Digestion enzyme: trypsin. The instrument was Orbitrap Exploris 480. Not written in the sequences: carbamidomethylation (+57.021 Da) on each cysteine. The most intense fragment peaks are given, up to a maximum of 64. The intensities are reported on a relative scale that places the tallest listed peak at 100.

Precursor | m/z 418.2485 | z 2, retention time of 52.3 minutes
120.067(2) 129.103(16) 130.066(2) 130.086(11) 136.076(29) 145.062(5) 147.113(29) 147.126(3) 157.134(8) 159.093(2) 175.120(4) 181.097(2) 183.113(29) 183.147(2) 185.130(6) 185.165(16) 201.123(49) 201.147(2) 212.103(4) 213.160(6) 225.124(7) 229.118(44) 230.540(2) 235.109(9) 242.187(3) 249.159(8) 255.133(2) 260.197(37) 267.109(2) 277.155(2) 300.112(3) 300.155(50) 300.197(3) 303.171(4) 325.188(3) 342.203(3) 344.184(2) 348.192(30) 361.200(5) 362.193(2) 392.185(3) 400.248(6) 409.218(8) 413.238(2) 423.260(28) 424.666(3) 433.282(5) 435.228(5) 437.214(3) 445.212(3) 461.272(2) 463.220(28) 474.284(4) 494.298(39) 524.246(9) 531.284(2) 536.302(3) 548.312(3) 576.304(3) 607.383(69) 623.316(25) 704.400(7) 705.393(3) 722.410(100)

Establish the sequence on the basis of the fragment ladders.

Neutral mass 834.482 Da (precursor m/z 418.2485, 2+).

y ladder, read from the C-terminal end, beginning with water plus a proton (19.018):
y1 147.113: +128.095 = K
y2 260.197: +113.084 = L/I
y3 423.260: +163.063 = Y
y4 494.298: +71.038 = A
y5 607.383: +113.085 = L/I
y6 722.410: +115.027 = D
Last y -> MH+ (whole peptide): 113.08 = L/I

The b series goes from the N-terminus, and its starting value is a proton (1.007):
b2 229.118: +228.111 = perhaps D + L/I, or E + V, or M + P (order unknown)
b3 342.203: +113.085 = L/I
b4 413.238: +71.035 = A
b5 576.304: +163.066 = Y
Remainder from the last b ion to MH+ minus water: 241.18 = perhaps K + L/I (order unknown)

The assignment is LDLAYIK, and calculation gives its mass as 834.485 Da. The ladders do not distinguish L from I.

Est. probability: 99%
What each peak is: 147.113 = y1, 260.197 = y2, 423.260 = y3, 494.298 = y4, 607.383 = y5, 722.410 = y6, 229.118 = b2, 342.203 = b3, 413.238 = b4, 576.304 = b5, 129.103 = y1-H2O, 130.086 = y1-NH3, 242.187 = y2-H2O, 704.400 = y6-H2O, 201.123 = a2, 548.312 = a5, 157.134 = LA-CO internal, 185.130 = LA internal, 235.109 = AY internal, 249.159 = YI-CO internal, 277.155 = YI internal, 300.155 = DLA internal, 348.192 = LAY internal, 463.220 = DLAY internal, 136.076 = Y immonium